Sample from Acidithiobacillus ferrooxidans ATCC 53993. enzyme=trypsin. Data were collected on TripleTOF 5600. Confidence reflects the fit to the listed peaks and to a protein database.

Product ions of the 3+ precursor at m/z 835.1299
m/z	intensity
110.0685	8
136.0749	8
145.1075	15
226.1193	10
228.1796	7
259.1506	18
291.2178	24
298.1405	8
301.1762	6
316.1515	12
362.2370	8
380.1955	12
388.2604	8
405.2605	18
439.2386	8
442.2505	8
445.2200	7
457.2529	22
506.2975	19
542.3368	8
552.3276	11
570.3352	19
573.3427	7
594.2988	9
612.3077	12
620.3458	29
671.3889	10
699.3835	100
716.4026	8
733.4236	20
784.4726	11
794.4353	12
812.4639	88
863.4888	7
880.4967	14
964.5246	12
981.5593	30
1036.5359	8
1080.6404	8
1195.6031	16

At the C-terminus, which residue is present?
It is lysine (K).

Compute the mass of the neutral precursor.
The m/z less the proton mass (1.00728), all multiplied by 3, is 2502.368 Da.

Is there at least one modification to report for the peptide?
Yep: an iTRAQ 4-plex tag on the N-terminus and an iTRAQ 4-plex tag on K21.

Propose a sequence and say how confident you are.
[iTRAQ4plex]-NPTLEIPAGATVDVTFINTNK[iTRAQ4plex]
Match confidence: confident

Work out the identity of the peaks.
291.2178: y1 | 405.2605: y2 | 506.2975: y3 | 620.3458: y4 | 733.4236: y5 | 880.4967: y6 | 981.5593: y7 | 259.1506: b1 | 457.2529: b3 | 570.3352: b4 | 699.3835: b5 | 812.4639: b6 | 716.4026: y5-NH3 | 863.4888: y6-NH3 | 964.5246: y7-NH3 | 439.2386: b3-H2O | 552.3276: b4-H2O | 784.4726: a6 | 226.1193: internal-PAG | 298.1405: internal-TVD-H2O | 316.1515: internal-TVD | 145.1075: tag ion

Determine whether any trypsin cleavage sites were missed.
Count: 0.